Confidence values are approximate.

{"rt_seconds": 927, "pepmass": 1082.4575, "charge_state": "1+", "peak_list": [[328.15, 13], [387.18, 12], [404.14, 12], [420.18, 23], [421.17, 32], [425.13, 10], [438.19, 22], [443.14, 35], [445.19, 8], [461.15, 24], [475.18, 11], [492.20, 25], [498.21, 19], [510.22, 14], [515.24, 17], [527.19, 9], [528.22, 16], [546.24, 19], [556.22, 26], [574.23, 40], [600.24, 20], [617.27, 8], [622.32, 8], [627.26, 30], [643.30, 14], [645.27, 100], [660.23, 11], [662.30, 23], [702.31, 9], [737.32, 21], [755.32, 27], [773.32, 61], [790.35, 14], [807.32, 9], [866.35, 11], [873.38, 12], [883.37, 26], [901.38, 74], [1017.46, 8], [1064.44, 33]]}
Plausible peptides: {"EESDLAQQY": "99%"}
Modified residues: none
Theoretical neutral mass: 1081.4564 Da
Intensity explained: 69%
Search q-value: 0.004
Protein's organism: Homo sapiens
Residues whose order the peaks leave open: E1-D4
Peak identities:
  645.27 b_6
  901.38 b_8
  773.32 b_7
  574.23 b_5
  443.14 b_4-H2O
  1064.44 precursor-H2O
  627.26 b_6-H2O
  755.32 b_7-H2O
  883.37 b_8-H2O
  556.22 b_5-H2O
  492.20 y_4-NH3
  461.15 b_4
  420.18 y_3-H2O
  438.19 y_3
  546.24 a_5
  328.15 internal AQQ
  873.38 a_8
  387.18 internal SDLA
  622.32 y_5
  445.19 internal ESDL
  617.27 a_6

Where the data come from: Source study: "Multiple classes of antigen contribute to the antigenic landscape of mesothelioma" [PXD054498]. Sample source (organism): Homo sapiens. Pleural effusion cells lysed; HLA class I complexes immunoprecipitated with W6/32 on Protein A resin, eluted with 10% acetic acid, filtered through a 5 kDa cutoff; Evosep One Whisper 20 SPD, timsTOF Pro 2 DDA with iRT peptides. Sample details: material: pleural effusion cells; clinical group: epithelioid malignant pleural mesothelioma; extract: HLA class I peptides (W6/32 immunoprecipitation). A protease was not used on the sample before the peptides were measured. The instrument was Bruker Daltonics timsTOF series.